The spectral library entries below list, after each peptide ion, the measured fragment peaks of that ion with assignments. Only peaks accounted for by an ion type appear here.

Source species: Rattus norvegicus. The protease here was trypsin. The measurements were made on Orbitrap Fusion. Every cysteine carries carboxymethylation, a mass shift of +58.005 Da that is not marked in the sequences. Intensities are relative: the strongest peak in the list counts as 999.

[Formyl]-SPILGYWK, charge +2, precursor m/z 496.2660
129.1038;59 <y1-H2O>
130.0877;52 <y1-NH3>
136.0772;110 <Y immonium>
147.1145;109 <y1>
159.0935;357 <W immonium>
183.1512;131 <PI-CO internal>
185.0941;294 <a2>
195.0786;216 <b2-H2O>
211.1464;54 <PI internal>
213.0894;999 <b2>
284.2001;19 <ILG internal>
298.1796;268 <a3>
315.1855;49 <y2-H2O>
316.1702;76 <y2-NH3>
322.1593;35 <YW-CO internal>
326.1750;314 <b3>
333.1962;435 <y2>
350.1547;44 <YW internal>
407.1752;27 <GYW internal>
438.7586;24 <y7++>
439.2596;62 <b4>
520.2620;67 <LGYW internal>
553.2834;518 <y4>
666.3685;563 <y5>
779.4531;170 <y6>
Probability correct: 0.85
Other contenders: S[Formyl]PILGYWK, 0.05